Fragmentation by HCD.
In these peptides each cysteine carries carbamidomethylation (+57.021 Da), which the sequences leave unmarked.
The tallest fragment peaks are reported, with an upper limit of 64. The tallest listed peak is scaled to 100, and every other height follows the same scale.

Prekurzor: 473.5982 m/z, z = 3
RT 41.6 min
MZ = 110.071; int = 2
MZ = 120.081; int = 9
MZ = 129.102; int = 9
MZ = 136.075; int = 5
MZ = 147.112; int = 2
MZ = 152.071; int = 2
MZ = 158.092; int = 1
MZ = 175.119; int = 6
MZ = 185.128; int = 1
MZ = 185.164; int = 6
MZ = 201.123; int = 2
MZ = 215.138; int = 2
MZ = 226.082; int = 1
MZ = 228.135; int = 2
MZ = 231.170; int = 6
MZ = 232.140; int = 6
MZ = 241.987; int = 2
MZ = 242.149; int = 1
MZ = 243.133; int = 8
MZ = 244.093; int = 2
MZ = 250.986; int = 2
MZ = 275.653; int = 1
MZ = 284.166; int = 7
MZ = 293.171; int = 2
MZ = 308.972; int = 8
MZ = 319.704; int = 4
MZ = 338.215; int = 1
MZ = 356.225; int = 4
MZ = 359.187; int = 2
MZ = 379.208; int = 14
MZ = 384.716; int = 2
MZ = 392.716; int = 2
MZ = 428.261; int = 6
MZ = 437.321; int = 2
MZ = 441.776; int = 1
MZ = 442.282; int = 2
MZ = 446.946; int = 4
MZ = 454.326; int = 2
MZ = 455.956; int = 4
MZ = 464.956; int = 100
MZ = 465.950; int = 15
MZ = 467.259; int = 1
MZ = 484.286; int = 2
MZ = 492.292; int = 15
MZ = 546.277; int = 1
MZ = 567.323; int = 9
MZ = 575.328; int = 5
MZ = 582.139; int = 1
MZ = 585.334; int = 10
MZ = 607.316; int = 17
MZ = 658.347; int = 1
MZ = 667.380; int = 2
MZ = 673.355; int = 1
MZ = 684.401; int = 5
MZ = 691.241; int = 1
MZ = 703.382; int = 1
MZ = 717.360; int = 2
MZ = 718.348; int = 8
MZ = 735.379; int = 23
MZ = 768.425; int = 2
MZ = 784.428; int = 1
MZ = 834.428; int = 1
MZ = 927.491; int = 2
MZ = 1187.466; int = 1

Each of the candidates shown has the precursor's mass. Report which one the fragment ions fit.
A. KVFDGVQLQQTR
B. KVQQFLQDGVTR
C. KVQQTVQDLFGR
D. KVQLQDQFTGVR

Option C: KVQQTVQDLFGR.

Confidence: firm, 99%
Explained peaks:
  120.081 Imm-F
  158.092 y1-NH3
  175.119 y1
  232.140 y2
  284.166 b5-H2O 2+
  293.171 b5 2+
  338.215 b3-H2O
  356.225 b3
  359.187 y6-H2O 2+
  379.208 y3
  467.259 b4-NH3
  484.286 b4
  492.292 y4
  567.323 b5-H2O
  585.334 b5
  607.316 y5
  667.380 b6-NH3
  684.401 b6
  717.360 y6-H2O
  718.348 y6-NH3
  735.379 y6
  927.491 b8